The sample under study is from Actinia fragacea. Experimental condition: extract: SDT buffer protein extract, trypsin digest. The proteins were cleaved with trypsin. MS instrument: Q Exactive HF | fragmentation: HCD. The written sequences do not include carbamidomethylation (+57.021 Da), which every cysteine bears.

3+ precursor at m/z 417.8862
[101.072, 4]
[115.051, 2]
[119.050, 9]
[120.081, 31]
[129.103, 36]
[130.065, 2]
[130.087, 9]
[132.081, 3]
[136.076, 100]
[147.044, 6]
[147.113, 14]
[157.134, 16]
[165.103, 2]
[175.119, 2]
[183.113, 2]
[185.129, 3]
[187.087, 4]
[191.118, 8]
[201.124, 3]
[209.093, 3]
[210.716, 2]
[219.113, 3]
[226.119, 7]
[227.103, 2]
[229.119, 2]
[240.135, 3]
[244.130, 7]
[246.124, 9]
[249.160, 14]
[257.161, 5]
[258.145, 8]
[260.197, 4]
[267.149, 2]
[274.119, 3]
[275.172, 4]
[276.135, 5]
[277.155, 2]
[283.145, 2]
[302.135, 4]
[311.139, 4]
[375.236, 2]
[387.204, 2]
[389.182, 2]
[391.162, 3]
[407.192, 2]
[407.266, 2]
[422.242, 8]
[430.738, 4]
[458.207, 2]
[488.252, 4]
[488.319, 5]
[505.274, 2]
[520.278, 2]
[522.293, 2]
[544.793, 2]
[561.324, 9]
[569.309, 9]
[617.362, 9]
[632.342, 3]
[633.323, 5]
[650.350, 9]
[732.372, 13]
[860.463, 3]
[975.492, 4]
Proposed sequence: YLDKYFFQK, 99%
PTMs: none; Error: +2.6 ppm; Explained intensity: 67%; Bond coverage: 8 of 8; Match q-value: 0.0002; From protein: Cholinesterase 2-like (LOC116287340, A0A6P8HBK9); Residues: 362-370; Precursor neutral mass: 1250.637 Da
Labelled peaks:
147.11,y1
275.17,y2
422.24,y3
569.31,y4
732.37,y5
860.46,y6
430.74,y6(2+)
975.49,y7
488.25,y7(2+)
544.79,y8(2+)
277.16,b2
520.28,b4
129.10,y1-18
130.09,y1-17
257.16,y2-18
258.15,y2-17
407.19,b6-17(2+)
249.16,a2
201.12,int. LD-28
229.12,int. LD
244.13,int. DK
276.14,int. FQ
283.15,int. YF-28
311.14,int. YF
458.21,int. YFF
101.07,imm(Q)
120.08,imm(F)
136.08,imm(Y)